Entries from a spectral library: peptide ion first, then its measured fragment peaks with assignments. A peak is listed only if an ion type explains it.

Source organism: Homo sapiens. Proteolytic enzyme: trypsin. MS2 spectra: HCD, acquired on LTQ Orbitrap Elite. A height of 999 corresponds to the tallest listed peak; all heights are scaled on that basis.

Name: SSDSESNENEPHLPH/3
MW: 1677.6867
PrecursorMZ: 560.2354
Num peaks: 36
102.055 637 Imm-E
110.071 318 Imm-H
147.077 906 a2
156.077 521 y1
157.061 522 b2-H2O
175.071 891 b2
185.057 155 SD-H2O internal
189.087 209 SE-CO internal
199.073 162 SE-H2O internal
202.083 222 SN internal
203.067 340 SD internal
216.099 87 NE-CO internal
217.082 314 SE internal
235.119 482 y2-H2O
244.094 141 NE internal
252.142 87 y4++
253.130 999 y2
272.088 401 b3-H2O
290.098 263 b3
300.667 111 y5++
314.098 253 DSE-H2O internal
331.127 124 ESN internal
332.110 90 DSE internal
348.202 284 y3-H2O
359.122 109 b4-H2O
366.212 236 y3
503.274 89 y4
543.755 80 y9++
578.760 114 y10-NH3++
587.266 272 y10++
600.326 763 y5
729.365 104 y6
843.410 238 y7
972.456 179 y8
1086.495 112 y9
1173.515 205 y10
P(correct): 0.99